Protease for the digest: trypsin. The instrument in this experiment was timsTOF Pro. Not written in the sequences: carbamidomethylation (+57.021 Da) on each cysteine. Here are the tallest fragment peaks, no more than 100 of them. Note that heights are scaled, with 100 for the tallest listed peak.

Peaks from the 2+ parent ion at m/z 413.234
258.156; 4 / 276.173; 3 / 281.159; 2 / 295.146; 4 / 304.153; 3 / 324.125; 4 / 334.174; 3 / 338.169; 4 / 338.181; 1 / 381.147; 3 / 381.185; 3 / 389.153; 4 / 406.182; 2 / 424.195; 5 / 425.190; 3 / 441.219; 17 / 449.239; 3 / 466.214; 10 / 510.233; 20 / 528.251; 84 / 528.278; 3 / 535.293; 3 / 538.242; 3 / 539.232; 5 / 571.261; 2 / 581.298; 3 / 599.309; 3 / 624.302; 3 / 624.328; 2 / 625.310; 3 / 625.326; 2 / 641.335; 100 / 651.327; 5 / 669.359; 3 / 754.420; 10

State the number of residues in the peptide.
Number of residues: 7.

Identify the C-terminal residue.
Arginine [R].

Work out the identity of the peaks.
641.335  y5
528.251  y4
510.233  y4-H2O
441.219  y3
754.420  y6
424.195  y3-NH3
624.302  y5-NH3
338.181  LSH internal

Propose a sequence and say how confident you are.
AILSHER (0.99)

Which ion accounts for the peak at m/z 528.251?
Peak at m/z 528.251, assigned y4: the last 4 residues (SHER), charge 1+.